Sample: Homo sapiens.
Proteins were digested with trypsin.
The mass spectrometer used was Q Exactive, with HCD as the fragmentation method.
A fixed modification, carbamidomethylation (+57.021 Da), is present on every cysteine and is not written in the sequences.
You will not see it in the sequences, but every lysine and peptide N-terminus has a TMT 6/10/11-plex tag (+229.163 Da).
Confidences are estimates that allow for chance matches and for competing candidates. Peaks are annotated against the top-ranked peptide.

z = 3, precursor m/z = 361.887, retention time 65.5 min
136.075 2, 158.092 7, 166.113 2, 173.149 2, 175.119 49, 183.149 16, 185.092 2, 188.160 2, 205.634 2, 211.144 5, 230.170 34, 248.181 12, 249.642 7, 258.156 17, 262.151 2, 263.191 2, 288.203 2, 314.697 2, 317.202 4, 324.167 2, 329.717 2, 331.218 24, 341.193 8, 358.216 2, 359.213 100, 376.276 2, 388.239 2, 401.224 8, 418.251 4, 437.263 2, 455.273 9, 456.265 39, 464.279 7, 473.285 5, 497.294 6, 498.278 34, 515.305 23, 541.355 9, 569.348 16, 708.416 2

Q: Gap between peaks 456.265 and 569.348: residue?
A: For a gap of 113.083, the match is leucine or isoleucine (L/I), with residue mass 113.084.

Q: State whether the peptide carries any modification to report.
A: No, nothing to report.

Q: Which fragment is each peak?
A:
y1: 175.12
y2: 331.22
y2^2: 166.11
y3: 418.25
y4: 515.31
y4^2: 258.16
y5^2: 314.70
b1: 359.21
b2: 456.27
b3: 569.35
b6^2: 455.27
y1-17: 158.09
y3-17: 401.22
y4-18: 497.29
y4-17: 498.28
y4-17^2: 249.64
y6-17: 708.42
a3: 541.36
int. PL-28: 183.15
int. PS: 185.09
int. PL: 211.14
int. PSR: 341.19
whole tag: 230.17

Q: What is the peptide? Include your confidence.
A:
#1 EPLPSRR (almost certain)

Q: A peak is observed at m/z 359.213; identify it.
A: The peak at m/z 359.213 is assigned to b1, which represents the first residue (E), charge 1+.